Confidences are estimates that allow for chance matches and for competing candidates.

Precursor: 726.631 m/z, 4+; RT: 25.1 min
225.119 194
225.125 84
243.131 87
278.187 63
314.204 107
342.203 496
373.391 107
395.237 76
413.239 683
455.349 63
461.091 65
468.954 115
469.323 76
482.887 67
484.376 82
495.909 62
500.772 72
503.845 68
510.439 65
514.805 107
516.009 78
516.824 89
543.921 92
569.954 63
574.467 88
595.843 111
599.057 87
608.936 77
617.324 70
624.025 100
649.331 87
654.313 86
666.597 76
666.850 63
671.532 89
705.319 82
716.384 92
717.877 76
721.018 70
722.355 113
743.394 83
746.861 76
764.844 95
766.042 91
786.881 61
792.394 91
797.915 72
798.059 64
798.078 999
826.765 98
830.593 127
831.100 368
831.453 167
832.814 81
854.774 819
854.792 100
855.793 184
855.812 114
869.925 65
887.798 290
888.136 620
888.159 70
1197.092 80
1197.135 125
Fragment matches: 654.313 (y10++); 786.881 (y12++); 798.078 (y18+++); 831.100 (y19+++); 854.774 (y20+++); 887.798 (y21+++); 243.131 (b2); 342.203 (b3); 413.239 (b4); 225.125 (b2-H2O); 314.204 (a3); 888.136 (y21+++ isotope)
Possible peptides:
1. (+42.01)-SLVAVPFYQKRHKHFDQSYRNIQ, probability 0.90
Molecular formula: C133H199N39O35; Theoretical neutral mass: 2902.4991 Da; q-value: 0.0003; Species: Mus musculus; Neutral mass: 2902.495 Da

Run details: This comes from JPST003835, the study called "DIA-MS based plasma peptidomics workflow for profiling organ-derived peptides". Derived from Mus musculus. Sample details: material: muscle; extract: endogenous peptide extract. The peptides were analyzed without enzymatic digestion. MS/MS acquired on timsTOF HT.